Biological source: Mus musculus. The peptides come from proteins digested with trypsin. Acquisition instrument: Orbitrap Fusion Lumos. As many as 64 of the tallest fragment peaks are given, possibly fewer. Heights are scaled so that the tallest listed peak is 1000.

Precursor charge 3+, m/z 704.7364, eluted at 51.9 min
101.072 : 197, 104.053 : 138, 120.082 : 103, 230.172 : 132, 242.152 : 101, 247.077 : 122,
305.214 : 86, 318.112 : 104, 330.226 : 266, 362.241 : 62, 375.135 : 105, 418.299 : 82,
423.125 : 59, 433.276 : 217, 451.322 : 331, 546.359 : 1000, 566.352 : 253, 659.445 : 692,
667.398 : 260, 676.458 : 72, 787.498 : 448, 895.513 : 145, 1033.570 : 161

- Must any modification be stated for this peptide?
  Yes. Mods: a TMTpro tag on the N-terminus and a TMTpro tag on K14.

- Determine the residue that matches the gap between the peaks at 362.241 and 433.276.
  The separation is 71.035, consistent with alanine (A) at residue mass 71.037.

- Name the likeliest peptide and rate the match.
    [TMTpro]-GALLQMDAIDLTDK[TMTpro] (prob. 0.99)

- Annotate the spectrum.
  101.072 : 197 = imm. Q, 104.053 : 138 = imm. M, 120.082 : 103 = ?, 230.172 : 132 = ?, 242.152 : 101 = int. LQ, 247.077 : 122 = int. MD,
305.214 : 86 = cleaved tag, 318.112 : 104 = int. MDA, 330.226 : 266 = ?, 362.241 : 62 = b1, 375.135 : 105 = int. QMD, 418.299 : 82 = ?,
423.125 : 59 = ?, 433.276 : 217 = b2, 451.322 : 331 = y1, 546.359 : 1000 = b3, 566.352 : 253 = y2, 659.445 : 692 = b4,
667.398 : 260 = y3, 676.458 : 72 = ?, 787.498 : 448 = b5, 895.513 : 145 = y5, 1033.570 : 161 = b7

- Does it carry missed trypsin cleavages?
  There are none.

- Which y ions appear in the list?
  y1, y2, y3 and y5.

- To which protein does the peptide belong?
  Apoptosis-associated speck-like protein containing a CARD (Pycard, Q9EPB4), residues 42 to 55.

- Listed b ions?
  b1, b2, b3, b4, b5 and b7.